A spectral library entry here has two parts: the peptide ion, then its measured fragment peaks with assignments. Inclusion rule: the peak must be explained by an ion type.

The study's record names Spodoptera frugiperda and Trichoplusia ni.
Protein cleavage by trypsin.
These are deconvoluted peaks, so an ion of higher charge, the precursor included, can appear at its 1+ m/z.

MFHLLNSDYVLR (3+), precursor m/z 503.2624
* m/z:110.072, ab:193, label:imm H
* m/z:112.087, ab:32, label:imm R-NH3
* m/z:120.081, ab:172, label:imm F
* m/z:136.076, ab:389, label:imm Y
* m/z:157.108, ab:24, label:y1-H2O
* m/z:158.093, ab:130, label:y1-NH3
* m/z:175.119, ab:999, label:y1
* m/z:185.165, ab:45, label:internal VL-CO
* m/z:199.180, ab:60, label:internal LL-CO
* m/z:203.067, ab:23, label:internal SD
* m/z:213.160, ab:40, label:internal VL
* m/z:223.156, ab:43, label:internal HL-CO
* m/z:227.175, ab:25, label:internal LL
* m/z:235.144, ab:45, label:internal YV-CO
* m/z:251.150, ab:73, label:internal HL
* m/z:263.140, ab:45, label:internal YV
* m/z:271.177, ab:521, label:y2-NH3
* m/z:285.135, ab:88, label:internal FH
* m/z:288.203, ab:359, label:y2
* m/z:370.245, ab:33, label:y3-NH3
* m/z:387.272, ab:867, label:y3
* m/z:398.164, ab:35, label:b3-H2O
* m/z:398.219, ab:62, label:internal FHL
* m/z:416.175, ab:267, label:b3
* m/z:501.266, ab:24, label:a4
* m/z:529.259, ab:100, label:b4
* m/z:550.335, ab:327, label:y4
* m/z:614.346, ab:30, label:a5
* m/z:642.342, ab:52, label:b5
* m/z:665.362, ab:90, label:y5
* m/z:752.393, ab:63, label:y6
* m/z:866.438, ab:27, label:y7
ID confidence: 0.99

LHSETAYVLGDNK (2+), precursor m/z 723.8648
* m/z:110.072, ab:448, label:imm H
* m/z:129.102, ab:263, label:y1-H2O
* m/z:130.086, ab:53, label:y1-NH3
* m/z:136.076, ab:107, label:imm Y
* m/z:143.118, ab:122, label:internal LG-CO
* m/z:147.113, ab:112, label:y1
* m/z:171.113, ab:193, label:internal LG
* m/z:223.155, ab:260, label:a2
* m/z:225.098, ab:98, label:internal HS
* m/z:244.129, ab:97, label:y2-NH3
* m/z:251.150, ab:999, label:b2
* m/z:261.156, ab:289, label:y2
* m/z:320.171, ab:61, label:b3-H2O
* m/z:338.182, ab:84, label:b3
* m/z:376.182, ab:54, label:y3
* m/z:389.167, ab:43, label:internal SETA
* m/z:433.204, ab:243, label:y4
* m/z:529.262, ab:39, label:y5-NH3
* m/z:546.289, ab:242, label:y5
* m/z:621.299, ab:43, label:b6-H2O
* m/z:639.308, ab:57, label:b6
* m/z:645.356, ab:100, label:y6
* m/z:802.371, ab:73, label:b7
* m/z:808.418, ab:68, label:y7
* m/z:879.459, ab:48, label:y8
* m/z:883.429, ab:44, label:b8-H2O
* m/z:901.441, ab:65, label:b8
* m/z:980.504, ab:61, label:y9
* m/z:1178.569, ab:38, label:y11-H2O
* m/z:1196.579, ab:281, label:y11
* m/z:1315.627, ab:107, label:y12-H2O
* m/z:1333.636, ab:131, label:y12
ID confidence: 0.99

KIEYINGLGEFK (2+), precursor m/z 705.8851
* m/z:120.081, ab:470, label:imm F
* m/z:129.102, ab:999, label:y1-H2O
* m/z:130.086, ab:225, label:y1-NH3
* m/z:136.076, ab:205, label:imm Y
* m/z:147.113, ab:288, label:y1
* m/z:277.152, ab:157, label:y2-NH3
* m/z:294.182, ab:344, label:y2
* m/z:405.213, ab:270, label:y3-H2O
* m/z:480.245, ab:172, label:y4
* m/z:534.288, ab:206, label:b4
* m/z:650.353, ab:117, label:y6
* m/z:764.399, ab:110, label:y7
* m/z:1169.585, ab:155, label:y10
ID confidence: 0.99

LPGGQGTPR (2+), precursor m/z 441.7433
* m/z:112.087, ab:17, label:imm R-NH3
* m/z:115.050, ab:10, label:internal GG
* m/z:127.087, ab:70, label:internal PG-CO
* m/z:155.081, ab:164, label:internal PG
* m/z:158.092, ab:21, label:y1-NH3
* m/z:175.119, ab:90, label:y1
* m/z:183.149, ab:100, label:a2
* m/z:186.087, ab:10, label:internal GQ
* m/z:211.144, ab:42, label:b2
* m/z:212.103, ab:79, label:internal PGG
* m/z:243.109, ab:10, label:internal GGQ
* m/z:255.145, ab:118, label:y2-NH3
* m/z:272.171, ab:95, label:y2
* m/z:373.219, ab:22, label:y3
* m/z:376.195, ab:42, label:y8-H2O++
* m/z:412.229, ab:36, label:y4-H2O
* m/z:430.240, ab:170, label:y4
* m/z:540.288, ab:16, label:y5-H2O
* m/z:541.272, ab:21, label:y5-NH3
* m/z:558.298, ab:54, label:y5
* m/z:598.294, ab:17, label:y6-NH3
* m/z:615.319, ab:231, label:y6
* m/z:654.330, ab:29, label:y7-H2O
* m/z:655.316, ab:57, label:y7-NH3
* m/z:672.341, ab:924, label:y7
* m/z:752.371, ab:61, label:y8-NH3
* m/z:769.393, ab:999, label:y8
* m/z:882.478, ab:12, label:prec
ID confidence: 0.99

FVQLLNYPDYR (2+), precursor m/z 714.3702
* m/z:120.081, ab:999, label:imm F
* m/z:136.076, ab:473, label:imm Y
* m/z:158.092, ab:63, label:y1-NH3
* m/z:175.119, ab:335, label:y1
* m/z:199.181, ab:67, label:internal LL-CO
* m/z:200.139, ab:78, label:internal VQ-CO
* m/z:214.155, ab:129, label:internal QL-CO
* m/z:219.149, ab:470, label:a2
* m/z:227.176, ab:85, label:internal LL
* m/z:228.134, ab:155, label:internal VQ
* m/z:242.150, ab:88, label:internal QL
* m/z:247.144, ab:222, label:b2
* m/z:338.182, ab:967, label:y2
* m/z:375.203, ab:294, label:b3
* m/z:533.235, ab:115, label:y4-NH3
* m/z:550.264, ab:187, label:y4
* m/z:827.368, ab:323, label:y6
* m/z:940.453, ab:398, label:y7
* m/z:1053.536, ab:252, label:y8
* m/z:1164.571, ab:93, label:y9-NH3
* m/z:1181.602, ab:156, label:y9
ID confidence: 0.99